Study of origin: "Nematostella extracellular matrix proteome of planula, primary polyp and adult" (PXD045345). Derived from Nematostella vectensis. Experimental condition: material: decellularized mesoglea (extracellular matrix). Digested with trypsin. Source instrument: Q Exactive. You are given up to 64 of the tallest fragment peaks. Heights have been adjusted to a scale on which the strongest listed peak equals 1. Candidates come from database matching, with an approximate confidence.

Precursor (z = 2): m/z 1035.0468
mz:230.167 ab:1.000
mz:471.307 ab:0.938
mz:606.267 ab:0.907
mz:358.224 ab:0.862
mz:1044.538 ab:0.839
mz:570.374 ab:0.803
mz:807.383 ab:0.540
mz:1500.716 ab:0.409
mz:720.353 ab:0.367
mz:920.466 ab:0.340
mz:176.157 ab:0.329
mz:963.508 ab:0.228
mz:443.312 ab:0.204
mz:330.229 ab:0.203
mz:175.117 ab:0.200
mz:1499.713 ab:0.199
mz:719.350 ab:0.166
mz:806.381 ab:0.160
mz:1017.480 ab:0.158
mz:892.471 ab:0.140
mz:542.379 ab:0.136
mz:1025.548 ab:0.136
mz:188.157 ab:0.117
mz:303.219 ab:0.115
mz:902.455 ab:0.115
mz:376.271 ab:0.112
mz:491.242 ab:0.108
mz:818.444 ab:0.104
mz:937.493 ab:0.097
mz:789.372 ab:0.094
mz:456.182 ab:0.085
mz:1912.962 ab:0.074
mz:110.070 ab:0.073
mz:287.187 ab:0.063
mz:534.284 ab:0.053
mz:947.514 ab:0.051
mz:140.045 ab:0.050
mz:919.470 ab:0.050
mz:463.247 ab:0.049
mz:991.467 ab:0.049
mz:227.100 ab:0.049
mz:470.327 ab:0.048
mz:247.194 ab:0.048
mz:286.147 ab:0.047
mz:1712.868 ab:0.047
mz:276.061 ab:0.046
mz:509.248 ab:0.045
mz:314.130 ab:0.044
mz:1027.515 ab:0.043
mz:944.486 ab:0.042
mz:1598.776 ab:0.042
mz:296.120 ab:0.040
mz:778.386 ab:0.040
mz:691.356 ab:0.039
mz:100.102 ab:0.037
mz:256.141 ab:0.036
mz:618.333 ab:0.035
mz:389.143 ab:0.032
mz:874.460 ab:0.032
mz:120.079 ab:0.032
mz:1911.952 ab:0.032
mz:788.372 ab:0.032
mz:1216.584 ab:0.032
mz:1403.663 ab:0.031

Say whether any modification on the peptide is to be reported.
Yes. The peptide carries the following: a TMT 6/10/11-plex tag on the N-terminus.

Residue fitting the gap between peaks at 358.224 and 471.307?
Peak-to-peak difference 113.083; matches leucine or isoleucine (L/I), residue mass 113.084.

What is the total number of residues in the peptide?
Peptide length = 16 residues.

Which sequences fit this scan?
(tmt)-QIVPWGDPESLAMLQR
P(correct): 99%
Not ruled out: none in contention

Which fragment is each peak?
{"175.117": "y1", "227.100": "int PE", "230.167": "whole tag", "286.147": "y2-NH3", "296.120": "int PES-H2O", "314.130": "int PES", "330.229": "a1", "358.224": "b1", "443.312": "a2", "456.182": "int PWGD", "471.307": "b2", "542.379": "a3", "570.374": "b3", "618.333": "y5", "818.444": "y7", "1025.548": "b7", "1027.515": "y9-NH3", "1044.538": "y9", "1216.584": "y11", "1499.713": "y13", "1598.776": "y14"}